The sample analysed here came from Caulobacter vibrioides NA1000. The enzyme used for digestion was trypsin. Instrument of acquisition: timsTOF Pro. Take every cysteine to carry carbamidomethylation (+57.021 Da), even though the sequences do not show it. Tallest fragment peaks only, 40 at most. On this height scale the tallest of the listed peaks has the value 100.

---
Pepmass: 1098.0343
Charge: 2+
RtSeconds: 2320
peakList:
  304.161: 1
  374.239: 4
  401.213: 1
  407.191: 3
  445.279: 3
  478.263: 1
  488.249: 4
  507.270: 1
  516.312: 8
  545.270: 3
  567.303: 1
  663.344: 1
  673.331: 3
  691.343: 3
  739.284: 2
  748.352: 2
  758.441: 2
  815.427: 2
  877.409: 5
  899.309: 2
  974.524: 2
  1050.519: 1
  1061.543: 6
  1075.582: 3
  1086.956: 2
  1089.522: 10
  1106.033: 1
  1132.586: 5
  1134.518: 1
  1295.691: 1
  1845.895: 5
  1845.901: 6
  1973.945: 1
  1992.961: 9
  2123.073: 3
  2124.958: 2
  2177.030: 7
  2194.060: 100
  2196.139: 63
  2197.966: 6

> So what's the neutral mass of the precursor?
Multiplying (m/z − 1.00728) by 2 gives a neutral mass of 2194.054 Da.

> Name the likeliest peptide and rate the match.
TTFGVGQGEWASTDEIAAQVK
Reliability: 99%

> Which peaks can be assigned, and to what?
374.239 y3, 407.191 b4, 445.279 y4, 488.249 b5-H2O, 516.312 y5, 545.270 b6-H2O, 663.344 a7, 673.331 b7-H2O, 691.343 b7, 748.352 b8, 758.441 y7, 877.409 b9, 974.524 y9, 1061.543 y10, 1089.522 parent-NH3++, 1132.586 y11, 1134.518 b11, 1845.895 y18, 1992.961 y19

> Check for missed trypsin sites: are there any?
Count: 0.

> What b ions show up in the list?
b4, b7, b8, b9 and b11.